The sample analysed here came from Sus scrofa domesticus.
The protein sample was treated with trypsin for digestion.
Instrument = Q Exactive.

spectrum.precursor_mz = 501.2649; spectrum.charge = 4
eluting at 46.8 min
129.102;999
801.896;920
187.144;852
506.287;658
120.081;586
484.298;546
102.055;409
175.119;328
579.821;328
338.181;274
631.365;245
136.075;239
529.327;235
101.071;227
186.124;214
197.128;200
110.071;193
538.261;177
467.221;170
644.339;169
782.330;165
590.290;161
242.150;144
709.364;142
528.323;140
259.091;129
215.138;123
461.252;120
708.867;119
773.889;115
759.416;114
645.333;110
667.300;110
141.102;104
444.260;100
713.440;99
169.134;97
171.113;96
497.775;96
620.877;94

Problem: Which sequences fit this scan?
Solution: TLGKGEEEFPLRNEQVR (confidence 0.99)

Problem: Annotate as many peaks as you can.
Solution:
m/z 175.119: y1
m/z 645.333: y5
m/z 506.287: y8^2
m/z 579.821: y9^2
m/z 644.339: y10^2
m/z 708.867: y11^2
m/z 801.896: y13^2
m/z 215.138: b2
m/z 497.775: y8-17^2
m/z 197.128: b2-18
m/z 187.144: a2
m/z 171.113: internal-LG
m/z 186.124: internal-GK
m/z 259.091: internal-EE
m/z 101.071: immonium Q
m/z 102.055: immonium E
m/z 120.081: immonium F
m/z 709.364: y11^2 M+1

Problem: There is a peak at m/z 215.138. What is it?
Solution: The ion at m/z 215.138 is b2, corresponding to the first 2 residues (TL), charge 1+.

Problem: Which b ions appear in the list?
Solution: b2.

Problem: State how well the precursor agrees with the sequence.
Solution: We calculate m/z 501.2643, so the error is +1.3 ppm.

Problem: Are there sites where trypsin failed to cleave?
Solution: The chain stayed uncut after K4 and R12, which makes 2.